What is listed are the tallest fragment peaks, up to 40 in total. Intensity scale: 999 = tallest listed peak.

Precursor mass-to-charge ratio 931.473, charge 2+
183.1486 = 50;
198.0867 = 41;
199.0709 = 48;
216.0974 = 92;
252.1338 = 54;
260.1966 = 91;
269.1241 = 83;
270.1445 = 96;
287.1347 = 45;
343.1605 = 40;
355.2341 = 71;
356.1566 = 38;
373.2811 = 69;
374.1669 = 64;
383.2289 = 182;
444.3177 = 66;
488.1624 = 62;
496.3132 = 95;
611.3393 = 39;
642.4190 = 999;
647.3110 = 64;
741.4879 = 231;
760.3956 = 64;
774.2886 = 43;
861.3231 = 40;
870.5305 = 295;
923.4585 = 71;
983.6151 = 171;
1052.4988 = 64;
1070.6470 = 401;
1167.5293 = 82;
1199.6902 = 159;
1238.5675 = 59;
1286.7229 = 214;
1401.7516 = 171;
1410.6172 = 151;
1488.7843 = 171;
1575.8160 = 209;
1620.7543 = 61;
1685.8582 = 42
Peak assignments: 198.0867 int. SQ-H2O, 216.0974 int. SQ, 252.1338 int. PTA-H2O, 260.1966 y(2), 269.1241 b(3)-H2O, 270.1445 int. PTA, 287.1347 b(3), 356.1566 b(4)-H2O, 373.2811 y(3), 374.1669 b(4), 383.2289 int. PTAI, 444.3177 y(4), 496.3132 int. PTAIL, 642.4190 y(6), 741.4879 y(7), 774.2886 b(8)-H2O, 861.3231 b(9)-H2O, 870.5305 y(8), 983.6151 y(9), 1070.6470 y(10), 1199.6902 y(11), 1286.7229 y(12), 1401.7516 y(13), 1488.7843 y(14), 1575.8160 y(15), 1685.8582 y(16)-H2O
Possible identities:
* ASQSSDSESIEVPTAILK (0.99)
Modifications: none
Explained intensity: 82%
Cleavages seen: 13 of 17
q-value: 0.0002
Stretches of unproven order: A1-Q3, P13-T14, L17-K18

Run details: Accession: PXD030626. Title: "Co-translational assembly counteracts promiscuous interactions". The sample was sourced from Saccharomyces cerevisiae. The study asks whether structural motifs in yeast nucleoporins drive co-translational assembly of nuclear pore subcomplexes. Quantitative mass spectrometry of StrepII-tagged Nsp1 pull-downs compared complex composition between Nup57 wild-type and Nup57 mutant strains (alpha-beta domain deletion and CCS1 chimeras with Nup82). Recorded for this sample: material: affinity pull-down eluate. Digestion protease: trypsin. Instrument = Orbitrap Fusion Lumos. Where isotope peaks gave a fragment's charge, it was converted to its singly charged m/z.